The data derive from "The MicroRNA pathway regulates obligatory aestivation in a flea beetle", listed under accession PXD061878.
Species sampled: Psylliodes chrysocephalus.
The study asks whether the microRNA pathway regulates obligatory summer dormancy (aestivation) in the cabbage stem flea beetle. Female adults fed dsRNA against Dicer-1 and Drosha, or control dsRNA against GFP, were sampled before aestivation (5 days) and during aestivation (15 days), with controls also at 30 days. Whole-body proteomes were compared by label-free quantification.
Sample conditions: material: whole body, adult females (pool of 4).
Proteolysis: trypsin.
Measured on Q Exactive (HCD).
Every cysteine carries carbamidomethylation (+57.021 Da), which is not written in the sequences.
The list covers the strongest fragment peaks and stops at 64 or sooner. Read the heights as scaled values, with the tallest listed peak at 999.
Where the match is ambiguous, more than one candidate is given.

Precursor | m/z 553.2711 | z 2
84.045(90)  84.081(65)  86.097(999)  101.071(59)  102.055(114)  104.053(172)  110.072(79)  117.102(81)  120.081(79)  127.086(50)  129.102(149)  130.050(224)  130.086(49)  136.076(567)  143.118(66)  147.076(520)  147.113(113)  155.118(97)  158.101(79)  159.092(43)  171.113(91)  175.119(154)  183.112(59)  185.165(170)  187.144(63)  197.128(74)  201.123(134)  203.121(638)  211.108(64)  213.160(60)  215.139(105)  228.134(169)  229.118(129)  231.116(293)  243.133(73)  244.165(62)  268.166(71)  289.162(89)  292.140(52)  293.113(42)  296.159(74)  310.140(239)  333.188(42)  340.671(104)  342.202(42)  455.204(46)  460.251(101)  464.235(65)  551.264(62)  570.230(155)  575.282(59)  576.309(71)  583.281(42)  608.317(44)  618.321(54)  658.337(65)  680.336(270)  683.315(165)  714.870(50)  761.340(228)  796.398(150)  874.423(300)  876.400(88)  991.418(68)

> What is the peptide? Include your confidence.
PGHYDILYQ 99%

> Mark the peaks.
immonium Q-17 (84.045) | immonium L/I (86.097) | immonium Q (101.071) | immonium H (110.072) | a2 (127.086) | y1-17 (130.050) | immonium Y (136.076) | y1 (147.076) | b3 (292.140) | y2-17 (293.113) | y2 (310.140) | int. DIL (342.202) | b4 (455.204) | b5 (570.230) | b6 (683.315) | b7 (796.398)

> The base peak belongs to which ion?
That's immonium L/I at m/z 86.097, in other words the immonium ion of leucine or isoleucine.

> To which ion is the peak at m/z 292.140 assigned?
mz=292.140; ion=b3; description=the first 3 residues (PGH), charge 1+

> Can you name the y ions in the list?
y1 and y2.

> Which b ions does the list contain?
b3, b4, b5, b6 and b7.